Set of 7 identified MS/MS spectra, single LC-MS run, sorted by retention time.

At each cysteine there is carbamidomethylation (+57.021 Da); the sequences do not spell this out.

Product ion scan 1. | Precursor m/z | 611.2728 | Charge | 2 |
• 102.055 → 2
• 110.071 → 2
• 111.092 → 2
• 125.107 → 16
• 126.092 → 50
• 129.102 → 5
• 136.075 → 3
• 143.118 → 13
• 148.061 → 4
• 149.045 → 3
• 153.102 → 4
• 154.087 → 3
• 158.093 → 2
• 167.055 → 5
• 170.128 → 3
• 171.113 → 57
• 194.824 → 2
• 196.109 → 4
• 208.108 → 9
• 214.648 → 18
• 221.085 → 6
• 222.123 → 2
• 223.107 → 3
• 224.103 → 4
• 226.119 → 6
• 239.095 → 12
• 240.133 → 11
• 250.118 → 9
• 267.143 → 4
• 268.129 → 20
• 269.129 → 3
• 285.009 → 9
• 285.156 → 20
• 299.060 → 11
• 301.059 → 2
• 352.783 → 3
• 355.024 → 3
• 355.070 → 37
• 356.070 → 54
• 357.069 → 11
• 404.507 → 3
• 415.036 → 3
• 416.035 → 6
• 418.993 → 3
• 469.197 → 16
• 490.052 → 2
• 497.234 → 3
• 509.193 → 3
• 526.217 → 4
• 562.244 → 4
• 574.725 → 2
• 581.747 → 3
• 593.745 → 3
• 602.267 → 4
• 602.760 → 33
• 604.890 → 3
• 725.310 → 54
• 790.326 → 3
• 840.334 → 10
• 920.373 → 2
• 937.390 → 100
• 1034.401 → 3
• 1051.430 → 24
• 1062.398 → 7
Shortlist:
1. [+42.0106]-KNPDYREEE | 0.90
Explained peaks: imm(E) = 102.055; imm(Y) = 136.075; a1 = 143.118; y1 = 148.061; b1 = 171.113; b2-H2O = 267.143; b2-NH3 = 268.129; b2 = 285.156; y7++ = 469.197; b4 = 497.234; y8++ = 526.217; y4 = 562.244; precursor-H2O++ = 602.267; precursor-NH3++ = 602.760; y5 = 725.310; y6 = 840.334; y7-NH3 = 920.373; y7 = 937.390; y8-NH3 = 1034.401; y8 = 1051.430

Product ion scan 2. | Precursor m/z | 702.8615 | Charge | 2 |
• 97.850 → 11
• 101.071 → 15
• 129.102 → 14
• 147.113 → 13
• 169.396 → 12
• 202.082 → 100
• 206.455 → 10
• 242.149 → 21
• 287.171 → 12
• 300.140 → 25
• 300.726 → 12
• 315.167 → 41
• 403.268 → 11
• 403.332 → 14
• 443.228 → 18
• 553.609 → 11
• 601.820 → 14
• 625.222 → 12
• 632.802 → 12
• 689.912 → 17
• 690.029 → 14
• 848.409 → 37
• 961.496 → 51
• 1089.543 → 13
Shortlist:
1. SNLQLSQDENKK with an M+1 precursor | 0.90
Explained peaks: imm(Q) = 101.071; y1-H2O = 129.102; y1 = 147.113; b2 = 202.082; int. LQ = 242.149; a3 = 287.171; b3 = 315.167; b4 = 443.228; y10++ = 601.820; y7 = 848.409; y8 = 961.496; y9 = 1089.543

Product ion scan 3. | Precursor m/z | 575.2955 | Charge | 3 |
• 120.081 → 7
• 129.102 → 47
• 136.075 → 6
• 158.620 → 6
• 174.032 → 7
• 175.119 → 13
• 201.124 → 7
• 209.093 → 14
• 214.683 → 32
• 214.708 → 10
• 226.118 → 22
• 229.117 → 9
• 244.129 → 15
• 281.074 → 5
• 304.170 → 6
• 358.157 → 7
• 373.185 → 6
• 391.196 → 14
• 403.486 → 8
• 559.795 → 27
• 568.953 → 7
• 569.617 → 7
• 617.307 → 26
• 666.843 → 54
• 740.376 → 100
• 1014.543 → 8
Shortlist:
1. DKFVDSTVEEERLR with an M+1 precursor | 0.90
Explained peaks: imm(F) = 120.081; y1 = 175.119; int. TV = 201.124; b2-H2O = 226.118; int. VE = 229.117; b2 = 244.129; b3-H2O = 373.185; b3 = 391.196; y9++ = 559.795; precursor-H2O+++ = 568.953; y10++ = 617.307; y11++ = 666.843; y12++ = 740.376

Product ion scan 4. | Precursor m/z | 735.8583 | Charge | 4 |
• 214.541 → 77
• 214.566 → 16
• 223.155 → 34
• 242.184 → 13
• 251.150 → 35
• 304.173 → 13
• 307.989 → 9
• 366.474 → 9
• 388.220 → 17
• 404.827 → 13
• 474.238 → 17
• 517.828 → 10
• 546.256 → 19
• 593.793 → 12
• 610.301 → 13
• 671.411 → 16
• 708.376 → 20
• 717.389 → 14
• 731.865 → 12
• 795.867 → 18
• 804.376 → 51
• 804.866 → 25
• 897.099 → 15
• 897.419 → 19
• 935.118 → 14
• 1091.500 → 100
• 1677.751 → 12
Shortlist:
1. HLASISSHNGSISSNDLKPSDQFEGPSK with an M+1 precursor | 0.85
Explained peaks: a2 = 223.155; int. LK = 242.184; b2 = 251.150; b3-H2O = 304.173; y4 = 388.220; b9++ = 474.238; y11++ = 610.301; b16-NH3++ = 795.867; b16++ = 804.376; y26+++ = 897.099; y10 = 1091.500

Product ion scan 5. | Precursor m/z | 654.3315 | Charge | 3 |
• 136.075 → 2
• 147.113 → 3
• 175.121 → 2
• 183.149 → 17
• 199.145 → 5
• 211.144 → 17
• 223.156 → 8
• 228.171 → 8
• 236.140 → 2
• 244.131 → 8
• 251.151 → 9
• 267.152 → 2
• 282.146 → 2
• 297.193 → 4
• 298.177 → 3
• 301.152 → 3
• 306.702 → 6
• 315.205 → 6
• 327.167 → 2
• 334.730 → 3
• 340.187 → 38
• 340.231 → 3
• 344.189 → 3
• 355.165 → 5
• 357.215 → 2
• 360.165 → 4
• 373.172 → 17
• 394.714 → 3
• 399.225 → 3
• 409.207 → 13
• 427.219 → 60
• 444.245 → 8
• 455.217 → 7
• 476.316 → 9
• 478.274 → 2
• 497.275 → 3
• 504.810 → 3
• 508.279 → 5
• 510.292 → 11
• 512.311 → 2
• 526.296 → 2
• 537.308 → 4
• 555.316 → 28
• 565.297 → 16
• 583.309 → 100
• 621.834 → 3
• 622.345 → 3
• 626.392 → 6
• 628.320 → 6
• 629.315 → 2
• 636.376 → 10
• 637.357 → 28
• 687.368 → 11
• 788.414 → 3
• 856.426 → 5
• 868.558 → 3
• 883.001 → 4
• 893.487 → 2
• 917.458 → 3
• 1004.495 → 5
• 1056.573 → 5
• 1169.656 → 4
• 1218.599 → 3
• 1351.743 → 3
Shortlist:
1. MPVSNVIDVSETPEGEKK with an M+2 precursor | 0.90
Explained peaks: y1 = 147.113; y6++ = 344.189; y7++ = 394.714; y4-NH3 = 444.245; b6 = 628.320; y6 = 687.368; y7 = 788.414; b8 = 856.426; y8 = 917.458; y9 = 1004.495; y11 = 1218.599

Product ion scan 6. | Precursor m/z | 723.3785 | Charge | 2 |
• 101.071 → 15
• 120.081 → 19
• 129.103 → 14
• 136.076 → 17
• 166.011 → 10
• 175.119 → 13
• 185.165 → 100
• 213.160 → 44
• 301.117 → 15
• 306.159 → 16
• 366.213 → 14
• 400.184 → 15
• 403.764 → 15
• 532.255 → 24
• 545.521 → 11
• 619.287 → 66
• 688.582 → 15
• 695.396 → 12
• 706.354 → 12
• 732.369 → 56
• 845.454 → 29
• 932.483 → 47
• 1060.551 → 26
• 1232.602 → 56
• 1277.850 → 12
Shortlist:
1. IVGDQSLLSPEMR with an M+1 precursor | 0.99
Explained peaks: imm(Q) = 101.071; y1 = 175.119; a2 = 185.165; b2 = 213.160; int. GDQ = 301.117; y2 = 306.159; int. VGDQ = 400.184; y4 = 532.255; y5 = 619.287; y6 = 732.369; y7 = 845.454; y8 = 932.483; y9 = 1060.551; y11 = 1232.602

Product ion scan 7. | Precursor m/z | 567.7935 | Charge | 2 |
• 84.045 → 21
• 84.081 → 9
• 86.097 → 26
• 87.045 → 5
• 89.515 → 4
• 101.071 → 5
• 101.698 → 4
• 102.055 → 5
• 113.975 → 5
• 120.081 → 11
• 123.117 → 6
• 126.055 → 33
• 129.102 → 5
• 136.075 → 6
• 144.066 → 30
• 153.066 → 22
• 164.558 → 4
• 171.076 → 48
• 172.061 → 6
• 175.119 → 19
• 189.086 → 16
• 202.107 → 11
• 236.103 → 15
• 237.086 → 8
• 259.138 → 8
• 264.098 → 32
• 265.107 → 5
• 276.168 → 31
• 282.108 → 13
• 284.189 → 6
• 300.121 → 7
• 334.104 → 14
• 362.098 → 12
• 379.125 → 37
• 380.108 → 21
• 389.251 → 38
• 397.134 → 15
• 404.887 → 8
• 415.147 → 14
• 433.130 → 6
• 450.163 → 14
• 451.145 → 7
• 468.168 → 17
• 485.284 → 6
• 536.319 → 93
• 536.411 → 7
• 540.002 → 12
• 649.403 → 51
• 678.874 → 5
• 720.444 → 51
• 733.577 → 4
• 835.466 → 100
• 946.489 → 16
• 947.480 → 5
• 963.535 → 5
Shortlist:
1. [+42.0106]-EQDALFITR | 0.85
Explained peaks: imm(E-H2O) = 84.045; imm(L/I) = 86.097; imm(Q) = 101.071; imm(E) = 102.055; imm(F) = 120.081; a1 = 144.066; b1 = 172.061; y1 = 175.119; y2-NH3 = 259.138; y2 = 276.168; b2-H2O = 282.108; b2 = 300.121; y3 = 389.251; b3-H2O = 397.134; b3 = 415.147; b4-H2O = 468.168; y4 = 536.319; y5 = 649.403; y6 = 720.444; y7 = 835.466; y8 = 963.535

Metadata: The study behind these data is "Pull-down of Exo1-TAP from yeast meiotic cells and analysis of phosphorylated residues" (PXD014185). The biological source of the sample is Saccharomyces cerevisiae. Study of how the Cdc5 kinase phosphorylates the nuclease Exo1 during meiotic recombination in budding yeast. TAP-tagged Exo1 was pulled down from synchronous ndt80-deleted meiotic cells after induction of CDC5, and the gel band was analysed to map phosphorylated residues. Enzyme used for proteolysis: trypsin. Tandem mass spectra were obtained on Q Exactive HF-X by means of HCD fragmentation.